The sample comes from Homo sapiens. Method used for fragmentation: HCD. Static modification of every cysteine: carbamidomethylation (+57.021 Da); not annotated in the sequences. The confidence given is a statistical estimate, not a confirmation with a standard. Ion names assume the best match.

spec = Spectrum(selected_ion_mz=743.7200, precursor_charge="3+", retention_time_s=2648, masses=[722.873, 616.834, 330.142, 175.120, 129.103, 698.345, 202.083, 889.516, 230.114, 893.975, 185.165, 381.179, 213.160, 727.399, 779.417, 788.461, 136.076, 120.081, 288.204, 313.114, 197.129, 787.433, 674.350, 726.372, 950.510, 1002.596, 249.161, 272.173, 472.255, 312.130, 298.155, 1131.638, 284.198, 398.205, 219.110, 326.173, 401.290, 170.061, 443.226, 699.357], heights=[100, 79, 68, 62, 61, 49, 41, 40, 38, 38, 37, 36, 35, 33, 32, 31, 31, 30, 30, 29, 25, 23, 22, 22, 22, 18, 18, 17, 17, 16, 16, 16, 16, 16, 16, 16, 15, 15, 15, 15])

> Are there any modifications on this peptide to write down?
Yes, this peptide has deamidation on N9.

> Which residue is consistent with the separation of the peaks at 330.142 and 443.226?
The gap comes to 113.084. The residue that fits is leucine or isoleucine (L/I), residue mass 113.084.

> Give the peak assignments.
120.081  Imm-F
175.120  y1
202.083  b2
230.114  internal TQ
288.204  y2
312.130  b3-H2O
313.114  b3-NH3
326.173  internal LPN(deam)
330.142  b3
443.226  b4
616.834  y10²⁺
674.350  y11²⁺
722.873  y12²⁺
727.399  y6
779.417  y13²⁺
893.975  y15²⁺
950.510  y16²⁺

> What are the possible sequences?
SNQITQLPN(deam)TTFRPMPNLR - 0.98

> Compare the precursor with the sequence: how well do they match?
Calculated m/z 743.7197 implies an error of +0.4 ppm.

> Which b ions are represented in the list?
b2, b3 and b4.